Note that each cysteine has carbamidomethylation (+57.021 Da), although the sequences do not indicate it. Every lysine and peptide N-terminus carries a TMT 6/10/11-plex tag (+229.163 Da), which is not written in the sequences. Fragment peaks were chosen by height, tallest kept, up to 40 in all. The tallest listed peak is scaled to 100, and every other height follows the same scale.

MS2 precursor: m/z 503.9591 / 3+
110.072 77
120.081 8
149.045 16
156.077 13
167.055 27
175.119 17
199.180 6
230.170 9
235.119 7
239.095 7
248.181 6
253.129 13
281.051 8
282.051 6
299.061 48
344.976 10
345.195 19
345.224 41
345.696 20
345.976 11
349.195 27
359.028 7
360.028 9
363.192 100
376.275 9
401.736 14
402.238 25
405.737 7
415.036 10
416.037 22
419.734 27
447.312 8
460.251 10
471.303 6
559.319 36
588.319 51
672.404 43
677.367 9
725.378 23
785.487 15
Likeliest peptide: QTEHLIVDGLR - 99%
Molecular formula: C63[13C]4H113N18[15N]O20
Bond coverage: 7 of 10
Measured neutral mass: 1508.855 Da
Order taken from the database: Q1-E3, G9-L10
Marked peaks:
ion	m/z
y1	175.12
y3	345.22
y4	460.25
y5	559.32
y6	672.40
y7	785.49
b3	588.32
b4	725.38
b4 2+	363.19
b5 2+	419.73
imm(H)	110.07
whole tag	230.17

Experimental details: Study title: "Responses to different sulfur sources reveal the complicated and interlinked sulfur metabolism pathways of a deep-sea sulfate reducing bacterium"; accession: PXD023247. Species sampled: Oceanidesulfovibrio marinus. The sample: run type: fraction series; strain: CS1; material: cells. Enzyme: trypsin. Setup: Q Exactive Plus, HCD.